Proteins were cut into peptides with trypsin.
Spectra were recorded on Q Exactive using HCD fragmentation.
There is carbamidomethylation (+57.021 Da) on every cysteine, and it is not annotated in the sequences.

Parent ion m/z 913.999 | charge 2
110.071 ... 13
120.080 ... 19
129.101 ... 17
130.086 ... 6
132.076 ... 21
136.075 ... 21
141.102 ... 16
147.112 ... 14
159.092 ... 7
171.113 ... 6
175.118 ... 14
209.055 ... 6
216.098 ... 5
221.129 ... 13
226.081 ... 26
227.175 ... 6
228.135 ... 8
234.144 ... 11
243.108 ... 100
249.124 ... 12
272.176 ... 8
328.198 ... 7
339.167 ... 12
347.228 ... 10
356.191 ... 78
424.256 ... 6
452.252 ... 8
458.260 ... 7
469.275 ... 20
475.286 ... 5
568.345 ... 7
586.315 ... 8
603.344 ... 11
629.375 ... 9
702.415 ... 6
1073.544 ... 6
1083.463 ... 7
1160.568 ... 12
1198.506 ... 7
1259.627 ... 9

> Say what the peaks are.
147.112 y1 +K | 234.144 y2 +S | 347.228 y3 +L | 475.286 y4 +Q | 603.344 y5 +Q | 702.415 y6 +V | 243.108 b2 +NQ | 356.191 b3 +L | 469.275 b4 +L | 568.345 b5 +V | 129.101 y1-H2O | 130.086 y1-NH3 | 458.260 y4-NH3 | 586.315 y5-NH3 | 226.081 b2-NH3 | 339.167 b3-NH3 | 452.252 b4-NH3 | 328.198 a3 | 227.175 int LL | 228.135 int QV

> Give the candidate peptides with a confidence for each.
NQLLVVSDQQVQQLSK - very high

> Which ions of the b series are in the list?
b2, b3, b4 and b5.

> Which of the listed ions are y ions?
y1, y2, y3, y4, y5 and y6.